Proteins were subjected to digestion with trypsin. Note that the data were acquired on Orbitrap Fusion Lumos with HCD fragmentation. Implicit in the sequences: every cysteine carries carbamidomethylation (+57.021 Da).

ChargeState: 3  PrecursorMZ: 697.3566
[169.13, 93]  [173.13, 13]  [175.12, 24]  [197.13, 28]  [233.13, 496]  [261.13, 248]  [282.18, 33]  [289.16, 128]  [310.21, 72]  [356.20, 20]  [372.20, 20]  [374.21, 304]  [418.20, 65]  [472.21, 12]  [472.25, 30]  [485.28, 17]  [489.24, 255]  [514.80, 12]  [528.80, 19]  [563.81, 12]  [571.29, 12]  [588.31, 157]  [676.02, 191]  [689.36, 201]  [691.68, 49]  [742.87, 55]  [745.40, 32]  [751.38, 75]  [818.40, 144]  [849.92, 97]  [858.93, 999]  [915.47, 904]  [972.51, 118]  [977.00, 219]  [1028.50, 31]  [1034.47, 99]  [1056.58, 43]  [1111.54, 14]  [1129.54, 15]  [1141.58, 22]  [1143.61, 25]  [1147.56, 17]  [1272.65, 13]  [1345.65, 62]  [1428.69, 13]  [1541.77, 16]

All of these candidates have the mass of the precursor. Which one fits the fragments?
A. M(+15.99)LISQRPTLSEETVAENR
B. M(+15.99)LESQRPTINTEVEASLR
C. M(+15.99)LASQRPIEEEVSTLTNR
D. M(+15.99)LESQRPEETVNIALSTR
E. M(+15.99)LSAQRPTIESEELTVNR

Option A: M(+15.99)LISQRPTLSEETVAENR. For the b and y ions, the match counts are 21 for A, 3 for B, 4 for C, 3 for D and 4 for E.

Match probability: 0.99
Peak identities:
175.12: y1
197.13: b2-CH4SO
233.13: a2
261.13: b2
289.16: y2
310.21: b3-CH4SO
356.20: b3-H2O
372.20: internal SQR
374.21: b3
418.20: y3
472.21: y4-NH3
472.25: b8 2+
485.28: internal ISQR
489.24: y4
528.80: b9 2+
571.29: b5-H2O
588.31: y5
676.02: precursor-CH4SO 3+
689.36: y6
691.68: precursor-NH3 3+
742.87: b13-H2O 2+
745.40: b6
751.38: y13 2+
818.40: y7
849.92: y15-H2O 2+
858.93: y15 2+
915.47: y16 2+
1034.47: y9
1056.58: b9
1129.54: y10-H2O
1143.61: b10
1147.56: y10
1272.65: b11
1345.65: y12